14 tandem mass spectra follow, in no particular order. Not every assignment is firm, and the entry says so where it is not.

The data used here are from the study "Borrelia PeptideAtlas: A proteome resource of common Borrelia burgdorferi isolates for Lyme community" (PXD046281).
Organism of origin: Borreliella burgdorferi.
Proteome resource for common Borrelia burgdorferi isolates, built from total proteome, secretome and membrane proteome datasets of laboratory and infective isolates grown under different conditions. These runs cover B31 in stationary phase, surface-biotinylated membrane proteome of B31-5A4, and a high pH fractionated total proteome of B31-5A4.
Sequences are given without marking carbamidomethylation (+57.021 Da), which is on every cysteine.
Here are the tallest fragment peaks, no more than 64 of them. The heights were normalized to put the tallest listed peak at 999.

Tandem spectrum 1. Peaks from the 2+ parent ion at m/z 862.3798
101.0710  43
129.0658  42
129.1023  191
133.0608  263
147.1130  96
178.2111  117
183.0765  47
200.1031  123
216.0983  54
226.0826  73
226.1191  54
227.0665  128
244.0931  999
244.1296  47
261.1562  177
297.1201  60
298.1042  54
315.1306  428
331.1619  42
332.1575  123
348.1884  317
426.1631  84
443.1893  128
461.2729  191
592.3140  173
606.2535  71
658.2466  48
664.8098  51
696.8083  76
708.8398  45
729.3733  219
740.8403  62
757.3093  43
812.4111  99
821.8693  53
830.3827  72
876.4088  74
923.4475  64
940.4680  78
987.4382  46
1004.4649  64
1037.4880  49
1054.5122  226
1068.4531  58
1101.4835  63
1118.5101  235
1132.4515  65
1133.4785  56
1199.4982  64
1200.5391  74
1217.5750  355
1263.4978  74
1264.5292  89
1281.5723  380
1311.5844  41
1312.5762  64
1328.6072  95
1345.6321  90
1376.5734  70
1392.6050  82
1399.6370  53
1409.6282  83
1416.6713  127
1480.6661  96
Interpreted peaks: 147.1130 [y1]; 261.1562 [y2]; 348.1884 [y3]; 461.2729 [y4]; 592.3140 [y5]; 729.3733 [y6]; 876.4088 [y7]; 1004.4649 [y8]; 1118.5101 [y9]; 1281.5723 [y10]; 1409.6282 [y11]; 1480.6661 [y12]; 740.8403 [y12++]; 244.0931 [b2]; 315.1306 [b3]; 443.1893 [b4]; 606.2535 [b5]; 1132.4515 [b9]; 1263.4978 [b10]; 1376.5734 [b11]; 129.1023 [y1-H2O]; 244.1296 [y2-NH3]; 331.1619 [y3-NH3]; 812.4111 [y7-CH4SO]; 940.4680 [y8-CH4SO]; 987.4382 [y8-NH3]; 1054.5122 [y9-CH4SO]; 1101.4835 [y9-NH3]; 1217.5750 [y10-CH4SO]; 1345.6321 [y11-CH4SO]; 1392.6050 [y11-NH3]; 696.8083 [y11-NH3++]; 1416.6713 [y12-CH4SO]; 708.8398 [y12-CH4SO++]; 226.0826 [b2-H2O]; 227.0665 [b2-NH3]; 297.1201 [b3-H2O]; 298.1042 [b3-NH3]; 426.1631 [b4-NH3]; 1068.4531 [b9-CH4SO]; 1199.4982 [b10-CH4SO]; 1312.5762 [b11-CH4SO]; 216.0983 [a2]; 830.3827 [parent-CH4SO++]; 200.1031 [int. QA]; 101.0710 [Q immonium]
Suggested sequence: DQAQYNQM[Oxidation]HMLSNK, 99%

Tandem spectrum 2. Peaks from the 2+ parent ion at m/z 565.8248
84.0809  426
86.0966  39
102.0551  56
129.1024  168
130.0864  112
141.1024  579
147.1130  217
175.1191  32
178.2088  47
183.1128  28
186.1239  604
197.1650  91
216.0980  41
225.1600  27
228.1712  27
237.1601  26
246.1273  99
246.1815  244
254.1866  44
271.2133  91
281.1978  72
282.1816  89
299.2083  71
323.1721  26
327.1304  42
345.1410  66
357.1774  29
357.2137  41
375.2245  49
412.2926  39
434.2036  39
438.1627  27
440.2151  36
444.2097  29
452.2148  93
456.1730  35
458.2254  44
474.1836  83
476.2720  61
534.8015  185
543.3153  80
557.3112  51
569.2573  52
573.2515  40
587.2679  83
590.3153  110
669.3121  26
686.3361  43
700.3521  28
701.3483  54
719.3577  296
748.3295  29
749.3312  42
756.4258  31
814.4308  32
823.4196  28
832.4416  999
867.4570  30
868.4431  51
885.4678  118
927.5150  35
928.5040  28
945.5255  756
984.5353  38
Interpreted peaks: nothing assigned
Suggested sequence: none found

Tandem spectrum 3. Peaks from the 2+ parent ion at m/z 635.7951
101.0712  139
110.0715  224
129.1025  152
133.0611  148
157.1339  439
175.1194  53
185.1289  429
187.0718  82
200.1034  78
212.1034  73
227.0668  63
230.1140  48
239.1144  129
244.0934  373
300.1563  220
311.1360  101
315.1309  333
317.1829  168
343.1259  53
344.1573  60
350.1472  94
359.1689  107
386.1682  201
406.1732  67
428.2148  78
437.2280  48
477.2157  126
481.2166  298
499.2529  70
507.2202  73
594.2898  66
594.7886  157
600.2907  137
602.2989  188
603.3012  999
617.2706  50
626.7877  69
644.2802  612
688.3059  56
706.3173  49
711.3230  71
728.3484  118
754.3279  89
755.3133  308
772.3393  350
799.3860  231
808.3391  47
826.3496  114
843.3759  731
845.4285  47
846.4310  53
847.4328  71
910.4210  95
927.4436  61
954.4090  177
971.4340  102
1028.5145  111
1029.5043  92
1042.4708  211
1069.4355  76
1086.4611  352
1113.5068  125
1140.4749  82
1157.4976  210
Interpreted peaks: nothing assigned
Suggested sequence: unknown

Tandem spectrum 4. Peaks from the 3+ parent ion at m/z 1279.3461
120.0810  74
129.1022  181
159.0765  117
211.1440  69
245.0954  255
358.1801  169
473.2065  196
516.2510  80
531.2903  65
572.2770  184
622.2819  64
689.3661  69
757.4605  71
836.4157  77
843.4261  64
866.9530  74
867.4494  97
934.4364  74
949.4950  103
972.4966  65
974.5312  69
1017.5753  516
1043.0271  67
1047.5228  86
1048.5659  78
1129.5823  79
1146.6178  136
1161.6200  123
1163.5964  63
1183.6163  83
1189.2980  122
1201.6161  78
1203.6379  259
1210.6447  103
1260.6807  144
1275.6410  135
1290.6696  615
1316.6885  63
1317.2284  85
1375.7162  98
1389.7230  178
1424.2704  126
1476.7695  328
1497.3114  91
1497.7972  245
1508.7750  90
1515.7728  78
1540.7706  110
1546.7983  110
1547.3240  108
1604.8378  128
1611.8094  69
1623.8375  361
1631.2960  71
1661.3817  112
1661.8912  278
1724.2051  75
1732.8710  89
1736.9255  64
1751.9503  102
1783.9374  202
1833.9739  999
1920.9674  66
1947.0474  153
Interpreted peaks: nothing assigned
Suggested sequence: no peptide assigned

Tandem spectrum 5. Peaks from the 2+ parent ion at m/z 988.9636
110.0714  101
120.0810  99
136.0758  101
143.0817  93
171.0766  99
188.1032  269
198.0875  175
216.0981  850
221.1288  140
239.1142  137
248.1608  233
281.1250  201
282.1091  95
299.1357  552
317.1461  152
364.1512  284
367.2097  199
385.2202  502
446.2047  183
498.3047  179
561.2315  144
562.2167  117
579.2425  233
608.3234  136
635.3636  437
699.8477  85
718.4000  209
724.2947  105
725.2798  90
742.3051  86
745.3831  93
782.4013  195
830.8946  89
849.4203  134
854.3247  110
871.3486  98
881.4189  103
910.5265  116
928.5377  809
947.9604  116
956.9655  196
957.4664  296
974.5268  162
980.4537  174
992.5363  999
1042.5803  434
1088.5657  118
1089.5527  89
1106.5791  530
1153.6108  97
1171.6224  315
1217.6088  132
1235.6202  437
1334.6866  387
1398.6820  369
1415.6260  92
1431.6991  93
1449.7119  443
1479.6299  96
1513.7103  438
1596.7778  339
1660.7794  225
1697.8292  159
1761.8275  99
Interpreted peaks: 248.1608 [y2]; 385.2202 [y3]; 498.3047 [y4]; 635.3636 [y5]; 782.4013 [y6]; 992.5363 [y8]; 1106.5791 [y9]; 1235.6202 [y10]; 1398.6820 [y11]; 699.8477 [y11++]; 1513.7103 [y12]; 1660.7794 [y13]; 830.8946 [y13++]; 1761.8275 [y14]; 881.4189 [y14++]; 216.0981 [b2]; 317.1461 [b3]; 579.2425 [b5]; 742.3051 [b6]; 871.3486 [b7]; 1479.6299 [b12]; 367.2097 [y3-H2O]; 718.4000 [y6-CH4SO]; 928.5377 [y8-CH4SO]; 974.5268 [y8-H2O]; 1042.5803 [y9-CH4SO]; 1088.5657 [y9-H2O]; 1089.5527 [y9-NH3]; 1171.6224 [y10-CH4SO]; 1217.6088 [y10-H2O]; 1334.6866 [y11-CH4SO]; 1449.7119 [y12-CH4SO]; 1596.7778 [y13-CH4SO]; 1697.8292 [y14-CH4SO]; 849.4203 [y14-CH4SO++]; 198.0875 [b2-H2O]; 299.1357 [b3-H2O]; 446.2047 [b4-H2O]; 561.2315 [b5-H2O]; 562.2167 [b5-NH3]; 724.2947 [b6-H2O]; 725.2798 [b6-NH3]; 854.3247 [b7-NH3]; 1415.6260 [b12-CH4SO]; 188.1032 [a2]; 956.9655 [parent-CH4SO++]; 980.4537 [parent-NH3++]; 239.1142 [int. HT]; 364.1512 [int. TFD]; 608.3234 [int. PLM[Oxidation]HI]; 745.3831 [int. PLM[Oxidation]HIH]; 110.0714 [H immonium]; 120.0810 [F immonium]; 136.0758 [Y immonium]; 957.4664 [parent-CH4SO++ isotope]
Suggested sequence: NTTFDYENPLM[Oxidation]HIHTK, 99%

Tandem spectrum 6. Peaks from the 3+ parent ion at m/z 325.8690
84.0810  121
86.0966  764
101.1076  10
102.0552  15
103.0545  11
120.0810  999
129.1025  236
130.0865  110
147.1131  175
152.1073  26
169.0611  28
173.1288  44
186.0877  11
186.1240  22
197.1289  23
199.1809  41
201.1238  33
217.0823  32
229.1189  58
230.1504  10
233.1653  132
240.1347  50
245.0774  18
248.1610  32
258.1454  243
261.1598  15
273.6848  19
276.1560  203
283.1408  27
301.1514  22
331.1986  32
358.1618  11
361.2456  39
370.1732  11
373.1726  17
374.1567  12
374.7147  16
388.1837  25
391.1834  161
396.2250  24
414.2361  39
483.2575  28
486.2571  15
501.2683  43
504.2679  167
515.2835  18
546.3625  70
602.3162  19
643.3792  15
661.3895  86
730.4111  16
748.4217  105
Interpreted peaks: 147.1131 [y1]; 248.1610 [y2]; 361.2456 [y3]; 546.3625 [y5]; 273.6848 [y5++]; 661.3895 [y6]; 331.1986 [y6++]; 748.4217 [y7]; 374.7147 [y7++]; 486.2571 [b5]; 129.1025 [y1-H2O]; 130.0865 [y1-NH3]; 230.1504 [y2-H2O]; 643.3792 [y6-H2O]; 730.4111 [y7-H2O]; 199.1809 [a2]; 301.1514 [int. N[Deamidated]GK]; 373.1726 [int. LSN[Deamidated]G]; 388.1837 [int. SN[Deamidated]GK]; 414.2361 [int. N[Deamidated]GKL]; 84.0810 [K-NH3 immonium]; 86.0966 [L/I immonium]; 101.1076 [K immonium]
Suggested sequence: ILSN[Deamidated]GKLTK isolated at M+1, 99%

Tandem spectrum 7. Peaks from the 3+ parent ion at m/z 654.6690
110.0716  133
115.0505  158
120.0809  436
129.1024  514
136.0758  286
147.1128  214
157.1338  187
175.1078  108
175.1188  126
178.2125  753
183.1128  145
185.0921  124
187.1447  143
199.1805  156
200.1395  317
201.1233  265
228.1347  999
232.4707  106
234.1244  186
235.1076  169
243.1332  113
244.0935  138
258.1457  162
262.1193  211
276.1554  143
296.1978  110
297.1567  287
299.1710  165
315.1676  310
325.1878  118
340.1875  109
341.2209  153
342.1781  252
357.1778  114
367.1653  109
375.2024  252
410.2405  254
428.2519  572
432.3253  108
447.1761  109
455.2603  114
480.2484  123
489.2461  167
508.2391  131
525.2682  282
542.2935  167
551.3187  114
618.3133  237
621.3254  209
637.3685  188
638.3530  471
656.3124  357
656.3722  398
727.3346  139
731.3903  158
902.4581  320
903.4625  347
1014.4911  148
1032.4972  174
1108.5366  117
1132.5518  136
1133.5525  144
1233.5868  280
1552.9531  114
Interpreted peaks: nothing assigned
Suggested sequence: no reliable match

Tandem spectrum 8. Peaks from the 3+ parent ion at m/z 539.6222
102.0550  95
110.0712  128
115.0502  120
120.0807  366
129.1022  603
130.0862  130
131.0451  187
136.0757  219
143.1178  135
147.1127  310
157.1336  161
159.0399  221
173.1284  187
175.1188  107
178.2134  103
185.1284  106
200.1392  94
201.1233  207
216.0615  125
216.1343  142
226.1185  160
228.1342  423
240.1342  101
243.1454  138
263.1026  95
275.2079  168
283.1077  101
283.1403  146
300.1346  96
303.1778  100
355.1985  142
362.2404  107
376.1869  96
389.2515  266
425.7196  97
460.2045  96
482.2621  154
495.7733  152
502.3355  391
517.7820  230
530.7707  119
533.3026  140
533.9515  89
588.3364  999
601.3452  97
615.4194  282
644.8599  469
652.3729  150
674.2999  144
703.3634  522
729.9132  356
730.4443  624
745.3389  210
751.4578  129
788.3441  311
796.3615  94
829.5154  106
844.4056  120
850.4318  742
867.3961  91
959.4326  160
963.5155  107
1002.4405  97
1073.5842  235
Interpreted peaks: 147.1127 [y1]; 275.2079 [y2]; 389.2515 [y3]; 502.3355 [y4]; 615.4194 [y5]; 730.4443 [y6]; 829.5154 [y7]; 1073.5842 [y9]; 601.3452 [y10++]; 644.8599 [y11++]; 729.9132 [y13++]; 129.1022 [y1-H2O]; 130.0862 [y1-NH3]; 460.2045 [int. SKDE]; 102.0550 [E immonium]
Suggested sequence: [Acetyl]-DGLSKDEVDLLNKK isolated at M+1, 99%

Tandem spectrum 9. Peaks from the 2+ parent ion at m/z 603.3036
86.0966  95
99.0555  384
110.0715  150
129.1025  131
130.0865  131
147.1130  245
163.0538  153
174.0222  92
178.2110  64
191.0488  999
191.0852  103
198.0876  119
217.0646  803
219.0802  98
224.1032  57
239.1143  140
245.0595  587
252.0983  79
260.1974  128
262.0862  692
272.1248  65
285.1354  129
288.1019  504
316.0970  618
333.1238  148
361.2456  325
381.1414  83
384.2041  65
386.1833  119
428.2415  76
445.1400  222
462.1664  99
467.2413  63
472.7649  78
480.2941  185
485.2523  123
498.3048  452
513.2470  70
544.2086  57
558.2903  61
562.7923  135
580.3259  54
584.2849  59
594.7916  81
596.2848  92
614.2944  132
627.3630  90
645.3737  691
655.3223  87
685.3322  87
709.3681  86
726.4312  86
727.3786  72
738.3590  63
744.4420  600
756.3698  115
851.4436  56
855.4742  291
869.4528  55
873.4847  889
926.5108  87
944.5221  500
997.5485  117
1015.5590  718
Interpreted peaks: 147.1130 [y1]; 260.1974 [y2]; 361.2456 [y3]; 498.3048 [y4]; 645.3737 [y5]; 744.4420 [y6]; 873.4847 [y7]; 944.5221 [y8]; 472.7649 [y8++]; 1015.5590 [y9]; 129.1025 [y1-H2O]; 130.0865 [y1-NH3]; 480.2941 [y4-H2O]; 627.3630 [y5-H2O]; 726.4312 [y6-H2O]; 855.4742 [y7-H2O]; 428.2415 [y7-H2O++]; 926.5108 [y8-H2O]; 997.5485 [y9-H2O]; 239.1143 [int. HT]; 272.1248 [int. AAE]; 285.1354 [int. FH]; 384.2041 [int. VFH]; 386.1833 [int. FHT]; 485.2523 [int. VFHT]; 513.2470 [int. EVFH]; 86.0966 [L/I immonium]; 110.0715 [H immonium]
Suggested sequence: [Acetyl]-M[Oxidation]AAEVFHTLK isolated at M+1, 90%

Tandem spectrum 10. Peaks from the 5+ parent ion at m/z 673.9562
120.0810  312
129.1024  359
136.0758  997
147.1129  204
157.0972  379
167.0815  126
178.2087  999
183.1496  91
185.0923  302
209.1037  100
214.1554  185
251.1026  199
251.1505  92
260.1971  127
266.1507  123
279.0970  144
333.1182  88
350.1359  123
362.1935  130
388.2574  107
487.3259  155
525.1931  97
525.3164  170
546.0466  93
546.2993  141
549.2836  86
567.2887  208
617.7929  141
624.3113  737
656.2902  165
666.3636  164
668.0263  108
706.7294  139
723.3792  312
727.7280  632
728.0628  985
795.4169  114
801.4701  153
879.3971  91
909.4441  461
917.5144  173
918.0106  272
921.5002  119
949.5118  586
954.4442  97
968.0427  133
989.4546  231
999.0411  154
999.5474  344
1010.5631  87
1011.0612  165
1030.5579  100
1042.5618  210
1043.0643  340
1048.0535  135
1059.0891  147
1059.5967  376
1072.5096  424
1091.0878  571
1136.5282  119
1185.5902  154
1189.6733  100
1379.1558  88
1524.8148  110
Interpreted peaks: nothing assigned
Suggested sequence: no reliable match

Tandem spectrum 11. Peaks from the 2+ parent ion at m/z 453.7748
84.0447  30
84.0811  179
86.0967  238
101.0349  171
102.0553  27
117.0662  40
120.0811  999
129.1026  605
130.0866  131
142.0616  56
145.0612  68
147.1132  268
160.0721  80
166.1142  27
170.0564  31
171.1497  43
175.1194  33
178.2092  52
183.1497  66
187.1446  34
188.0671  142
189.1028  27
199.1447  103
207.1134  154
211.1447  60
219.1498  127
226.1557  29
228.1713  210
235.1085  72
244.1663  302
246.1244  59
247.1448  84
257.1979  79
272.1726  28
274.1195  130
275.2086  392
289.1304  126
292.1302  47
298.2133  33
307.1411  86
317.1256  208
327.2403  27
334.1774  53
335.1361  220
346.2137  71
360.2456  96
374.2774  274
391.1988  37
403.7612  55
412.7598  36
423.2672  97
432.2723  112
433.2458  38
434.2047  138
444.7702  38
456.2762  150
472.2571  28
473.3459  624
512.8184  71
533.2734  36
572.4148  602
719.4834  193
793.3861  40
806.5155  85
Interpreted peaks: 147.1132 [y1]; 275.2086 [y2]; 374.2774 [y3]; 473.3459 [y4]; 572.4148 [y5]; 719.4834 [y6]; 360.2456 [y6++]; 806.5155 [y7]; 403.7612 [y7++]; 129.1026 [y1-H2O]; 130.0866 [y1-NH3]; 257.1979 [y2-H2O]; 171.1497 [int. VV-CO]; 199.1447 [int. VV]; 207.1134 [int. SF-CO]; 219.1498 [int. FV-CO]; 228.1713 [int. VK]; 235.1085 [int. SF]; 247.1448 [int. FV]; 298.2133 [int. VVV]; 327.2403 [int. VVK]; 334.1774 [int. SFV]; 346.2137 [int. FVV]; 433.2458 [int. SFVV]; 84.0811 [K-NH3 immonium]; 120.0811 [F immonium]
Suggested sequence: [Acetyl]-GSFVVVKK isolated at M+1, 90%

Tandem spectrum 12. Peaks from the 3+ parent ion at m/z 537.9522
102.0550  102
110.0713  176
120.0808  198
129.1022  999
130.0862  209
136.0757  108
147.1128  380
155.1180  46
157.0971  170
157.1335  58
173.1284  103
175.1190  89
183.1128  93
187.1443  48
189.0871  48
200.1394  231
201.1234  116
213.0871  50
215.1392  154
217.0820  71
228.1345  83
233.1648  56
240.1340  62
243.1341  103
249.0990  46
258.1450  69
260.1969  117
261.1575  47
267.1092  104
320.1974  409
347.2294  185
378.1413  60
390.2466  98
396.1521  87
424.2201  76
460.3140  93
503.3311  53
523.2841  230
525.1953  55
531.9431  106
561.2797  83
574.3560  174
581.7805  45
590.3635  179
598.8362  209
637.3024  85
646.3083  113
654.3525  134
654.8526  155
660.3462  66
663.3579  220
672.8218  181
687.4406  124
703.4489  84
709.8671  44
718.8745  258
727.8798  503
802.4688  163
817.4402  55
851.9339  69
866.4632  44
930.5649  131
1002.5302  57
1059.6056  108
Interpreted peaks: 147.1128 [y1]; 260.1969 [y2]; 347.2294 [y3]; 460.3140 [y4]; 574.3560 [y5]; 687.4406 [y6]; 802.4688 [y7]; 930.5649 [y8]; 1059.6056 [y9]; 598.8362 [y10++]; 663.3579 [y11++]; 727.8798 [y12++]; 129.1022 [y1-H2O]; 130.0862 [y1-NH3]; 654.3525 [y11-H2O++]; 718.8745 [y12-H2O++]; 378.1413 [int. EEH-H2O]; 396.1521 [int. EEH]; 525.1953 [int. EEHE]; 102.0550 [E immonium]; 110.0713 [H immonium]; 654.8526 [y11-H2O++ isotope]
Suggested sequence: [Acetyl]-LEEHEKDLNISLK isolated at M+2, 90%

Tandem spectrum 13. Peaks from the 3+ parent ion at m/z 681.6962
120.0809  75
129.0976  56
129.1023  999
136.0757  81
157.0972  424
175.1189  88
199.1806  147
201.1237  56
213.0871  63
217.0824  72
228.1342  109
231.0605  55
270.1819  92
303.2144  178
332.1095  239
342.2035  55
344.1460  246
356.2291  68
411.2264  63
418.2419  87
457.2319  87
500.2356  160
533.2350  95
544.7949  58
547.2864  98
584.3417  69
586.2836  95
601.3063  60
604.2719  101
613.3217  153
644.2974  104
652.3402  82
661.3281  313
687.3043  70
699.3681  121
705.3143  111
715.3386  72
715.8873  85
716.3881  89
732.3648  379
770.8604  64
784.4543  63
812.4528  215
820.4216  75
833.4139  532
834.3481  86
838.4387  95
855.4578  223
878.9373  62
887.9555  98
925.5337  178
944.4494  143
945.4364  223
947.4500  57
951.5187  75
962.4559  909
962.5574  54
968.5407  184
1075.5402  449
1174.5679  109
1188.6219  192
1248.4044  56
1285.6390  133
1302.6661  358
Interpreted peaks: 303.2144 [y2]; 418.2419 [y3]; 547.2864 [y4]; 661.3281 [y5]; 732.3648 [y6]; 833.4139 [y7]; 962.4559 [y8]; 1075.5402 [y9]; 1188.6219 [y10]; 1302.6661 [y11]; 715.8873 [y12++]; 129.1023 [y1-H2O]; 644.2974 [y5-NH3]; 715.3386 [y6-NH3]; 944.4494 [y8-H2O]; 945.4364 [y8-NH3]; 1285.6390 [y11-NH3]; 878.9373 [y15-NH3++]; 228.1342 [int. NL]; 231.0605 [int. DD]; 344.1460 [int. LDD]; 356.2291 [int. LKN]; 457.2319 [int. LDDL]; 716.3881 [y12++ isotope]
Suggested sequence: [Acetyl]-LLDDLKNLIETANEDRK isolated at M+1, 70% / [Acetyl]-LLDDLKN[Deamidated]LIETANEDRK, 30%
The 1 Da shift has two readings: isotope or deamidation.

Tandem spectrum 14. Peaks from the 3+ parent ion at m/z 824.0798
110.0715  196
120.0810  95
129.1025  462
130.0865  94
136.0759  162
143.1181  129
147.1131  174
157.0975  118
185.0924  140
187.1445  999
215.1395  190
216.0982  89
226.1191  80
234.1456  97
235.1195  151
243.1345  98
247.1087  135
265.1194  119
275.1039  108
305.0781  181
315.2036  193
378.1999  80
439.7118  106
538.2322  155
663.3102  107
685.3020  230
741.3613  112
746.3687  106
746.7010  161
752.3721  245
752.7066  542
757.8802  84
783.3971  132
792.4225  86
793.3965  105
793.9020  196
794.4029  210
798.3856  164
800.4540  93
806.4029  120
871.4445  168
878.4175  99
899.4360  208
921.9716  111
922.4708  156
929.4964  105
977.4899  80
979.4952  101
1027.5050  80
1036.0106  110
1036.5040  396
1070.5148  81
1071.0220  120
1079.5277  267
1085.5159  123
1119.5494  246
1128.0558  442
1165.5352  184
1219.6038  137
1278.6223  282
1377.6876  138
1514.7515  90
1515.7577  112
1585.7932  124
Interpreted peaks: 147.1131 [y1]; 234.1456 [y2]; 378.1999 [y4]; 538.2322 [y5]; 685.3020 [y6]; 798.3856 [y7]; 899.4360 [y8]; 1036.5040 [y9]; 1165.5352 [y10]; 1278.6223 [y11]; 1377.6876 [y12]; 1514.7515 [y13]; 757.8802 [y13++]; 1585.7932 [y14]; 793.3965 [y14++]; 871.4445 [y16++]; 921.9716 [y17++]; 1036.0106 [y19++]; 1079.5277 [y20++]; 1128.0558 [y21++]; 752.3721 [y21+++]; 215.1395 [b2]; 129.1025 [y1-H2O]; 130.0865 [y1-NH3]; 1027.5050 [y19-NH3++]; 1070.5148 [y20-H2O++]; 1071.0220 [y20-NH3++]; 1119.5494 [y21-NH3++]; 187.1445 [a2]; 157.0975 [int. GV]; 185.0924 [int. PS]; 216.0982 [int. NT]; 243.1345 [int. LE]; 110.0715 [H immonium]; 120.0810 [F immonium]; 752.7066 [y21+++ isotope]; 793.9020 [y14++ isotope]; 794.4029 [y14++ 2nd isotope]; 922.4708 [y17++ isotope]; 1515.7577 [y13 isotope]
Suggested sequence: TIPSNNTGVAHVLEHTIFCGSSK isolated at M+1, 99%